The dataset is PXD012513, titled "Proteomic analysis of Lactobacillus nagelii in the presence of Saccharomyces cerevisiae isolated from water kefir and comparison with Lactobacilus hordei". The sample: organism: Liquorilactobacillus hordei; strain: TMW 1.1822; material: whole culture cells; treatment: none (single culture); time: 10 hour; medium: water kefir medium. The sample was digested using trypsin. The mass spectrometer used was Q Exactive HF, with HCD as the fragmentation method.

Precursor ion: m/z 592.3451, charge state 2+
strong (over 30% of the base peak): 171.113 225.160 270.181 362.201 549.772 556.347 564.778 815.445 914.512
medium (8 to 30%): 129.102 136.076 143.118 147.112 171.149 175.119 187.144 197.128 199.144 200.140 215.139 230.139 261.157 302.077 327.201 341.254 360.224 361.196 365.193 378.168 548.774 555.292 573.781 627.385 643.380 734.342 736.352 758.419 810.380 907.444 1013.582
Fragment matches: {"y1 +K": 147.112, "y2 +N": 261.157, "y3 +V": 360.224, "y5 +PV": 556.347, "y6 +A": 627.385, "y7 +M": 758.419, "y8 +G": 815.445, "y9 +V": 914.512, "y10 +V": 1013.582, "b2 +VA": 171.113, "b3 +V": 270.181, "y1-H2O": 129.102, "a2": 143.118, "VV-CO internal": 171.149, "PV internal": 197.128, "VV internal": 199.144, "AVVG internal": 327.201}
Likeliest peptide: VAVVGMAPVVNK
Est. probability: 0.99
Mods: none | Elemental formula: C53H94N14O14S | Calculated monoisotopic mass: 1182.6795 Da | Error: -3.2 ppm | Share of listed intensity explained: 56% | Bond coverage: 9 of 11 | Neutral mass: 1182.676 Da | Order not fixed by the main ion series: V1-A2, P8-V9